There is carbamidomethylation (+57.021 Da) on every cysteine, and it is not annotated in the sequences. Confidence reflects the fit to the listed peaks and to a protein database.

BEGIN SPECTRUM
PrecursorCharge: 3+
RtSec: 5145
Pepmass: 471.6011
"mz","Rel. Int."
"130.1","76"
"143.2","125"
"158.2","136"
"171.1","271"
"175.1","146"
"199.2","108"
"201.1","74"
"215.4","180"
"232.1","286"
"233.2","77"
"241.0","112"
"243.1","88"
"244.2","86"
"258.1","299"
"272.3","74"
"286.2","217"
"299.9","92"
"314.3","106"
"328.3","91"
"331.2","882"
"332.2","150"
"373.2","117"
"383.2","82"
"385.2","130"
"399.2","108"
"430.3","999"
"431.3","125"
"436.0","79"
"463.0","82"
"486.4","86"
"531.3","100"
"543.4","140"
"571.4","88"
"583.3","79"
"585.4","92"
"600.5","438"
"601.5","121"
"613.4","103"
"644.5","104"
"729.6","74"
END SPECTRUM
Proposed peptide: WVVIDAEGLVVGR, confident
Theoretical neutral mass: 1411.7823 Da | From protein: Large ribosomal subunit protein uL13 (rplM, A9W605) | Position in protein: 15-27 | Protein's organism: Methylorubrum extorquens | Measured neutral mass: 1411.781 Da | Order not shown by the fragments: W1-V2, I4-D5
Fragment matches:
mz,ion
175.1,y1
232.1,y2
331.2,y3
430.3,y4
543.4,y5
272.3,y5^2
600.5,y6
729.6,y7
286.2,b2
385.2,b3
613.4,b5
436.0,b8^2
431.3,y4 13C
601.5,y6 13C

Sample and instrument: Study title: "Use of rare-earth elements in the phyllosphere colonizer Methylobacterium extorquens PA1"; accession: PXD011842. The biological source of the sample is Methylorubrum extorquens PA1. Sample details: strain: PA1; material: bacterial cells. Protease used: trypsin. Fragment spectra were generated by HCD and measured on Orbitrap Fusion. Fragment m/z values are accurate only to about 0.5.